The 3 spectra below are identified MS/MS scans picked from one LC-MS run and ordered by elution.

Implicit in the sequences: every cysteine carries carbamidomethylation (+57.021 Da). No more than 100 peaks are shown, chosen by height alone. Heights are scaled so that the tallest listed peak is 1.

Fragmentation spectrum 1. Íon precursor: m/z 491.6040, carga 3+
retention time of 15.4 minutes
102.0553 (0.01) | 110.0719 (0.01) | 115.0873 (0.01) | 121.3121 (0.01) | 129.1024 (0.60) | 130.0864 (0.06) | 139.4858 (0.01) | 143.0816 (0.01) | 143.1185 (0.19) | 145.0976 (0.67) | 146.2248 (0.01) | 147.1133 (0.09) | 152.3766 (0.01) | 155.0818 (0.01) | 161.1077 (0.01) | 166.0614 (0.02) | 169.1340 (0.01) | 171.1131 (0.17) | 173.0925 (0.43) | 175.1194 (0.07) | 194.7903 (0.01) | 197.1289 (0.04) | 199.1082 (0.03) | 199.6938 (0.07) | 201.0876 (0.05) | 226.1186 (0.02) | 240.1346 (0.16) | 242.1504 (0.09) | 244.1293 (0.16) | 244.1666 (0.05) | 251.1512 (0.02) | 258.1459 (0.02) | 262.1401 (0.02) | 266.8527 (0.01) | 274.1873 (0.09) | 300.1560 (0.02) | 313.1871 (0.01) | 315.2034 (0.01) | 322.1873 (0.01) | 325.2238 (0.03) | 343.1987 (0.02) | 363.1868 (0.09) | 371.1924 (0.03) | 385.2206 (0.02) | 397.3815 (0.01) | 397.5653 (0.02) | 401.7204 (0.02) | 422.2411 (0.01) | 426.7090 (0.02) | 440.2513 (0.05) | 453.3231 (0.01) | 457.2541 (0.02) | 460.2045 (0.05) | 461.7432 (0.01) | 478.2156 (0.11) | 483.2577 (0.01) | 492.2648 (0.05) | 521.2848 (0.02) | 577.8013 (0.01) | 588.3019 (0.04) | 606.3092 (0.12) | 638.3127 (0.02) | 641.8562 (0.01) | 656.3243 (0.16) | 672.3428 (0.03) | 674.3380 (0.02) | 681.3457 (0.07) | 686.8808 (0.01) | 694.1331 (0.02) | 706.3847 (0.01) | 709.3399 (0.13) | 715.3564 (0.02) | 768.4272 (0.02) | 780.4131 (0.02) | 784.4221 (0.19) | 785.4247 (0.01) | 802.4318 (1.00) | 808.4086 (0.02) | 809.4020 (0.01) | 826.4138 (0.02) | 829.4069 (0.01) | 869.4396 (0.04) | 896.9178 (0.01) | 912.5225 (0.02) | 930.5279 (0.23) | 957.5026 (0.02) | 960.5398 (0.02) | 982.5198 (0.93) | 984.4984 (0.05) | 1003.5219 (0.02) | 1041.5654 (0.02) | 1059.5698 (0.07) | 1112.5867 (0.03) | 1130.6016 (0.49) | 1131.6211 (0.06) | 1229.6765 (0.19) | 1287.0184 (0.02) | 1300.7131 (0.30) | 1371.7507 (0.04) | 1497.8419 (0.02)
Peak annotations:
mz,ion
102.06,imm. E
115.09,int(AA-CO)
129.10,y1-H2O
130.09,y1-NH3
143.08,int(AA)
143.12,int(AV-CO)
145.10,a2
147.11,y1
155.08,b2-H2O
169.13,int(PV-CO)
171.11,int(AV)
173.09,b2
197.13,int(PV)
201.09,int(AE)
226.12,b3-H2O
240.13,int(EK-H2O)
242.15,int(AAV)
244.13,b3
258.15,int(EK)
262.14,y2
300.16,int(VAE)
313.19,int(AAVA)
315.20,a4
325.22,int(KPV)
343.20,b4
363.19,y3
371.19,int(AVAE)
401.72,y7 2+
440.25,int(PVKD)
457.25,y8-NH3 2+
460.20,y4-H2O
478.22,y4
521.28,y9-H2O 2+
588.30,y5-H2O
606.31,y5
641.86,y12-H2O 2+
656.32,int(PVKDTD)
768.43,b8
784.42,y7-H2O
785.42,y7-H2O M+1
802.43,y7
912.52,y8-H2O
930.53,y8
1041.57,y9-H2O
1059.57,y9
1112.59,y10-H2O
1130.60,y10
1229.68,y11
1300.71,y12
1371.75,y13
Possible sequences: {"TAAVAEKPVKDTDK": "almost certain"}
Mods: none | Chemical formula: C63H109N17O23 | Matched intensity: 74% | Bond coverage: 13 of 13 | Observed mass: 1471.790 Da

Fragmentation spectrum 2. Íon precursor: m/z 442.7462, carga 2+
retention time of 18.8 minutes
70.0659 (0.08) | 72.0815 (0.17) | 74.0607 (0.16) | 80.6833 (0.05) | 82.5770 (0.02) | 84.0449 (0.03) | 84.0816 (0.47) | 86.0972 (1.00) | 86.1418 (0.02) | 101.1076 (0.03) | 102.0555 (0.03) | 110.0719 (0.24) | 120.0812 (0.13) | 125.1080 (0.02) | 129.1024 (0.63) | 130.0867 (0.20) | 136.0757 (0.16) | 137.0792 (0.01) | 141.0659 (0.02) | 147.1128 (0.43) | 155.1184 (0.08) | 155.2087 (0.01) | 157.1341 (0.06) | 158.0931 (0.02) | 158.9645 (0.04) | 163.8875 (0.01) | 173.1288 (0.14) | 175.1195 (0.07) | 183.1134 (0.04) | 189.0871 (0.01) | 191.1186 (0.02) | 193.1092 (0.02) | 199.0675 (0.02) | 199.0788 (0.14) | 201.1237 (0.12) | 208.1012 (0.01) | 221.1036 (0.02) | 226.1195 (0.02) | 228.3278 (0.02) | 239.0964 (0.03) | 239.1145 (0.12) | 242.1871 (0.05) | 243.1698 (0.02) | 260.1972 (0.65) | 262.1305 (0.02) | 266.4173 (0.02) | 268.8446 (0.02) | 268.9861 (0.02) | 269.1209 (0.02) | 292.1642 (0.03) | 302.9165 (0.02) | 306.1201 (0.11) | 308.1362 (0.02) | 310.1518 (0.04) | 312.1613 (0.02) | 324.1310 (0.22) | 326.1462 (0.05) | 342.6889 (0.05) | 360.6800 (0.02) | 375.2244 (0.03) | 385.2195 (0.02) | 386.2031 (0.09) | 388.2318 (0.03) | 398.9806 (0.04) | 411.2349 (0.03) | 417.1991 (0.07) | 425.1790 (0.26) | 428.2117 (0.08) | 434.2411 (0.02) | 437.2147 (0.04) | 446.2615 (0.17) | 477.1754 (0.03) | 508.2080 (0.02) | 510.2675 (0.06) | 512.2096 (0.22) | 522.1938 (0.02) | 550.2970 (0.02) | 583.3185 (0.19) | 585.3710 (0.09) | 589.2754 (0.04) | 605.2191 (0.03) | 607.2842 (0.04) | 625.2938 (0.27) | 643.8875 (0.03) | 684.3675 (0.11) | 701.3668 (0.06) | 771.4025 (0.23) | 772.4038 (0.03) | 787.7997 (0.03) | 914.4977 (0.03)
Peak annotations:
mz,ion
74.06,imm. T
84.08,imm. K-NH3
86.10,imm. L/I
101.11,imm. K
110.07,imm. H
129.10,y1-H2O
130.09,y1-NH3
147.11,y1
173.13,a2
183.11,b2-H2O
189.09,int(ST)
201.12,b2
221.10,int(TH-H2O)
239.11,int(TH)
242.19,y2-H2O
243.17,y2-NH3
260.20,y2
292.16,y5 2+
308.14,int(STH-H2O)
310.15,int(THA)
324.13,int(HAD)
326.15,int(STH)
342.69,y6 2+
375.22,y3
386.20,y7 2+
425.18,int(THAD)
437.21,int(HADL)
446.26,y4
510.27,b5
583.32,y5
607.28,b6-H2O
625.29,b6
684.37,y6
771.40,y7
772.40,y7 M+1
Possible sequences: {"LSTHADLK": "almost certain"}
Mods: none | Chemical formula: C38H65N11O13 | Matched intensity: 71% | Bond coverage: 7 of 7 | Observed mass: 883.478 Da

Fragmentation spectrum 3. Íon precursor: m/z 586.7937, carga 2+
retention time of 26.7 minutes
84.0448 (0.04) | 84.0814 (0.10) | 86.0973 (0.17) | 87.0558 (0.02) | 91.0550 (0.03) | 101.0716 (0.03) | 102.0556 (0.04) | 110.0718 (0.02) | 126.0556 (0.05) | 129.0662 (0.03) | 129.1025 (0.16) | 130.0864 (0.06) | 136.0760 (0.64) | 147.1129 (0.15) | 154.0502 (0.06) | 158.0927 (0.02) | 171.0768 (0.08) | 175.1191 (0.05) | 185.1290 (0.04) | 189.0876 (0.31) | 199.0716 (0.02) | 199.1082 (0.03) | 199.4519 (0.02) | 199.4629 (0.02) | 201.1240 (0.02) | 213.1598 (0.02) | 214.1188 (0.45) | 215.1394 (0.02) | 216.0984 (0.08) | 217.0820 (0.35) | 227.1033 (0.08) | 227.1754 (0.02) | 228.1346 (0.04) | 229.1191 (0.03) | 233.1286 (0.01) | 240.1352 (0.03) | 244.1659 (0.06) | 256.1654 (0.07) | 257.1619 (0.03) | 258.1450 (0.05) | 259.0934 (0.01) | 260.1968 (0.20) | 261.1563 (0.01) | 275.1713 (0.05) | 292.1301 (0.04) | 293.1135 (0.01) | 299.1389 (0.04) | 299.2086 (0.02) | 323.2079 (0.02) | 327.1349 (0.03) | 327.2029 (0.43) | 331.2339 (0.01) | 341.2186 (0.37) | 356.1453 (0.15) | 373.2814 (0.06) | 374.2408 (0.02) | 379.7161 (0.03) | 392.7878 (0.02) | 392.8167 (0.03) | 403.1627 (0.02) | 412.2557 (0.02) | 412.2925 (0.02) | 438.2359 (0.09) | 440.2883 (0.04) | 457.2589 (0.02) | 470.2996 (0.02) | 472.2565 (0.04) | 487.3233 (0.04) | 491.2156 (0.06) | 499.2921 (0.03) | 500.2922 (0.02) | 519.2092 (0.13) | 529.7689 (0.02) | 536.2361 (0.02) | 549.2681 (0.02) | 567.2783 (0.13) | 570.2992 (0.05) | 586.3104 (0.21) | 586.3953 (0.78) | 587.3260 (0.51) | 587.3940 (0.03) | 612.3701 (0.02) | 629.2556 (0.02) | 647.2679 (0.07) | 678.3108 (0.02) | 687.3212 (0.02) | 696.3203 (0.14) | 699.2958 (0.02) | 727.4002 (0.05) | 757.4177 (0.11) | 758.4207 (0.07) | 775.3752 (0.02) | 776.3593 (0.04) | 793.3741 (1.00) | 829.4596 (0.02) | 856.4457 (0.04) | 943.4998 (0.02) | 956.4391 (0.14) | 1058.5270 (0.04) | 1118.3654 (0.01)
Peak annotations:
mz,ion
84.04,imm. E-H2O
84.08,imm. K-NH3
86.10,imm. L/I
87.06,imm. N
102.06,imm. E
129.10,y1-H2O
130.09,y1-NH3
147.11,y1
199.07,b2-NH3
216.10,b2
244.17,y2
299.14,b3-H2O
323.21,y3-H2O
341.22,y3
412.26,y4
499.29,y5
500.29,y5 M+1
612.37,y6
727.40,y7
856.45,y8
Possible sequences: {"TNTEDLSAPPK": "highly likely"}
Mods: none | Chemical formula: C49H81N13O20 | Matched intensity: 16% | Bond coverage: 9 of 10 | Observed mass: 1171.573 Da
Apparently also in the isolation window: SEYPEEYQK/2 at m/z 586.76, with b2 217.08, y2 275.17, y3 438.24, y4 567.28, y5 696.32, y6 793.37, y7 956.44

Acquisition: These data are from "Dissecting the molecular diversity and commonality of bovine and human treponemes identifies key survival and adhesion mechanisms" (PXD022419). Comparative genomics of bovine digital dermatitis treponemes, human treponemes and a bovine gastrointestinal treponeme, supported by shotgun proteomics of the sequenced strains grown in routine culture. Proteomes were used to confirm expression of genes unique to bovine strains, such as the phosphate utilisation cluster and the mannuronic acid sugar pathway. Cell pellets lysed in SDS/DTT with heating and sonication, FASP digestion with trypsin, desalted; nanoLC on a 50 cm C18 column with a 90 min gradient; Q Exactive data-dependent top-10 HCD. Experimental condition: organism: Treponema phagedenis; material: cell pellet. Peptides were produced with trypsin as the protease. Measured on Q Exactive.